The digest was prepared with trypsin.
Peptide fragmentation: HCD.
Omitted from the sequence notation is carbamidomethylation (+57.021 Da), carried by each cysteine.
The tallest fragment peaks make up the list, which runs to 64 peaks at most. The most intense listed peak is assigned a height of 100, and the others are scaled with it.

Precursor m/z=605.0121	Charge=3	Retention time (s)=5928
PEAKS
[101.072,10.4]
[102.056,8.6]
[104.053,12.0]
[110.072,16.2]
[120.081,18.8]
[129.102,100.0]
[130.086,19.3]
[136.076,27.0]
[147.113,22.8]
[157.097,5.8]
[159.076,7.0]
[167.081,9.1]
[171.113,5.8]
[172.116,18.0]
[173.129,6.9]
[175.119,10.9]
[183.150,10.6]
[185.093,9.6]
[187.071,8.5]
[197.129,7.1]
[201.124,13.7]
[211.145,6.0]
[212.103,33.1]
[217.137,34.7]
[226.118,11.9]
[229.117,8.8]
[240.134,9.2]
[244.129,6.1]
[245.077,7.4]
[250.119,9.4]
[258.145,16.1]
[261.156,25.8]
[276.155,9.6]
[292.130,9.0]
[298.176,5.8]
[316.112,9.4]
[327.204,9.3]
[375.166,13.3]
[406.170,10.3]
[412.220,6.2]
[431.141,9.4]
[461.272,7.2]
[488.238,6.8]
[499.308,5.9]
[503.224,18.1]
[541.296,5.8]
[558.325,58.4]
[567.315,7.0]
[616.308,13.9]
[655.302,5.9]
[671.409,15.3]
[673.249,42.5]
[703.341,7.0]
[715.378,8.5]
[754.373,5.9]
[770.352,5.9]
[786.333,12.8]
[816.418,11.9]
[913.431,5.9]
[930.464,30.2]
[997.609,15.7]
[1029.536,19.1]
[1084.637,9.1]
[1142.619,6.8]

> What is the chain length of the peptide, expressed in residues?
Number of residues: 16.

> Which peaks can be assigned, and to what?
147.113 = y1 +K, 261.156 = y2 +N, 461.272 = y4 +SI, 558.325 = y5 +P, 671.409 = y6 +L, 997.609 = y9 +PTK, 499.308 = y9^2, 1084.637 = y10 +S, 567.315 = y15^3, 211.145 = b2 +IP, 616.308 = b5 +NYQ, 816.418 = b7 +LS, 1142.619 = b10 +PTK, 129.102 = y1-18, 130.086 = y1-17, 244.129 = y2-17, 541.296 = y5-17, 327.204 = y6-18^2, 183.150 = a2, 298.176 = internal LSP, 375.166 = internal PNY, 406.170 = internal NYQ, 412.220 = internal PSIN, 503.224 = internal PNYQ, 703.341 = internal PNYQLS, 101.072 = imm Q, 136.076 = imm Y

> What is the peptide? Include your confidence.
1. IPNYQLSPTKLPSINK (99%)